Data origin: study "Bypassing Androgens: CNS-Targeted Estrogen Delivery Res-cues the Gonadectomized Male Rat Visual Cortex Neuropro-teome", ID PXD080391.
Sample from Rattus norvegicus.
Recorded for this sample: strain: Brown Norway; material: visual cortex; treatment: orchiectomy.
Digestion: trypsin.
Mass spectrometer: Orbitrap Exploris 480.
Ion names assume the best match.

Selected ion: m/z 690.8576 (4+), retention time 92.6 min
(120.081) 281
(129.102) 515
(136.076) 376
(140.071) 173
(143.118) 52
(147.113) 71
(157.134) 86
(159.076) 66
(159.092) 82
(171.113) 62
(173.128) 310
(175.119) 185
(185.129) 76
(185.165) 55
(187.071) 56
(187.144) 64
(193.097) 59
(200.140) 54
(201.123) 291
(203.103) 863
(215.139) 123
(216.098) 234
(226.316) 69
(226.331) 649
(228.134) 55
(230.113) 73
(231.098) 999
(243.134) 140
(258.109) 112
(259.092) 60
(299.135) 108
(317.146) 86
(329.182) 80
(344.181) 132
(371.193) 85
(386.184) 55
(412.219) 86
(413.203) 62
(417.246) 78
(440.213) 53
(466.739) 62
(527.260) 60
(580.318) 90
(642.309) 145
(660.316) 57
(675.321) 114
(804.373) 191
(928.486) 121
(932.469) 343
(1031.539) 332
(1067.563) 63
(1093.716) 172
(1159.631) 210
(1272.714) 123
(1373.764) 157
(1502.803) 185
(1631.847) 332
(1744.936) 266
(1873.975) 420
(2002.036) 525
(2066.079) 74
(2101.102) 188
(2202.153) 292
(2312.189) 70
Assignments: y1 175.119; y3 417.246; y6 804.373; y7 932.469; y7^2 466.739; y8 1031.539; y9 1159.631; y9^2 580.318; y10 1272.714; y11 1373.764; y12 1502.803; y13 1631.847; y14 1744.936; y15 1873.975; y16 2002.036; y17 2101.102; y18 2202.153; b2 231.098; b3 344.181; b6 660.316; y15-H2O^2 928.486; y19-H2O 2312.189; b4-H2O 413.203; b6-H2O 642.309; a2 203.103; internal LS-CO 173.128; internal TL-CO 187.144; internal VQ-CO 200.140; internal LS 201.123; internal TL 215.139; internal SQ 216.098; internal VQ 228.134; internal QT 230.113; internal EL 243.134; internal QE 258.109; internal EE 259.092; internal SQT-H2O 299.135; internal SQT 317.146; internal LSQ 329.182; internal QEL 371.193
Likeliest peptide: TELSQTVQELEETLKVKEEEIER
Chance of being right: 99%
Competing matches: -
PTMs: none | Molecular formula: C117H198N30O46 | Theoretical neutral mass: 2759.4076 Da